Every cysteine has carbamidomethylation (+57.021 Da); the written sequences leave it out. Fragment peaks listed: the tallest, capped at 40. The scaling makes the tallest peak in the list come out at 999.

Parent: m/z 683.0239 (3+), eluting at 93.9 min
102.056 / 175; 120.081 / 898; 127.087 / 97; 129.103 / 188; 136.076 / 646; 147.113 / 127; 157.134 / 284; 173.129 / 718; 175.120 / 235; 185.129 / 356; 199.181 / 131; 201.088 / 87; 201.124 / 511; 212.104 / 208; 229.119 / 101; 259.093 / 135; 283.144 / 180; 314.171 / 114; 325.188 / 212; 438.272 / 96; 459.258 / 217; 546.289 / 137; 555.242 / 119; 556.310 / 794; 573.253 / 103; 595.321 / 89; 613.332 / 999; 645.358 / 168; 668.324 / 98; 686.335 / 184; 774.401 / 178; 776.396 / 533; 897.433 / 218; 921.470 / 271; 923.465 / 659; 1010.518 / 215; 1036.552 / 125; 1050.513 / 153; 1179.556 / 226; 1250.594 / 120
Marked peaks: Imm-E = 102.056 | Imm-F = 120.081 | y1-18 = 129.103 | Imm-Y = 136.076 | y1 = 147.113 | a2 = 173.129 | b2 = 201.124 | internal PN = 212.104 | internal DL = 229.119 | internal LPN = 325.188 | internal LPNL = 438.272 | y5 = 459.258 | b6-18 = 555.242 | y6 = 556.310 | b6 = 573.253 | y7-18 = 595.321 | y7 = 613.332 | b7-18 = 668.324 | b7 = 686.335 | y8 = 776.396 | b9 = 897.433 | y9 = 923.465 | b10 = 1010.518 | y10 = 1036.552
Proposed peptides: {"SLEGADLPNLLFYGPPGTGK picked at isotope +1": "good, 90%"}
Mods: none | Chemical formula: C94H144N22O29 | Calculated mass: 2045.0470 Da | Intensity explained: 74% | Cleavages seen: 11 of 19 | Source protein: Replication factor C subunit 4 (RFC4, P35249) | Species: Homo sapiens | Measured neutral mass: 2046.050 Da (M+1 peak) | Order not shown by the fragments: S1-L2, E3-D6, P8-N9, P16-G19

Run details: Species: Homo sapiens. Conditions of this sample: material: kidney tissue; method: LC-MS/MS, Q Exactive HF. The proteins had been digested by trypsin. Precursors were fragmented using HCD.